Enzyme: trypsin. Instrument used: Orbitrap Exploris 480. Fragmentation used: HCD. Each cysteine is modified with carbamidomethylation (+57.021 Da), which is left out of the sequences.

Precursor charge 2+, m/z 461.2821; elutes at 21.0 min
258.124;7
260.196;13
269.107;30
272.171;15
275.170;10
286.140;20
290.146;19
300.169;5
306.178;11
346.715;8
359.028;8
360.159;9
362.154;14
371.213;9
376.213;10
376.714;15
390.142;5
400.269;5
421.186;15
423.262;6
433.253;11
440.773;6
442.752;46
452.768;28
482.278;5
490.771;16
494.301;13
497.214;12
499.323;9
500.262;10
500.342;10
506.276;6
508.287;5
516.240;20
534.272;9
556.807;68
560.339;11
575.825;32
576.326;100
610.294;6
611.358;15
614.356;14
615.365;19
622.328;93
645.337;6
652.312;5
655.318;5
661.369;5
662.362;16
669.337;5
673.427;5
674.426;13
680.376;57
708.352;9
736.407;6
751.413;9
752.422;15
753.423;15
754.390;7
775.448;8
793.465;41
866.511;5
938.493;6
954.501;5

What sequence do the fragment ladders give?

From precursor m/z 461.2821 and charge 2+, the neutral mass comes to 920.550 Da.

y ladder, starting at 19.018 for water plus a proton, read from the C-terminus:
y2 260.196: +241.178 = a gap that may be K + L/I (this step gives no order)
y3 423.262: +163.066 = Y
y4 494.301: +71.039 = A
y5 680.376: +186.075 = W
y6 793.465: +113.089 = L/I
Last y -> MH+ (whole peptide): 128.09 = K

b fragments, read from the N-terminus, starting with one proton (1.007):
b 662.362: +661.355 = a stretch of undetermined residues
b 775.448: +113.086 = L/I
From: last b ion; to: whole peptide (MH+ - H2O); difference: 128.10 = K

KLWAYIK is the matched peptide, and its calculated mass is 920.548 Da. The masses do not tell L from I, so that choice is not read from the ladders.

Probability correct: 99%
Matched peaks:
260.20 → y2
400.27 → a3
423.26 → y3
452.77 → prec-NH3 2+
482.28 → b4-NH3
494.30 → y4
645.34 → b5-NH3
662.36 → b5
680.38 → y5
775.45 → b6
793.47 → y6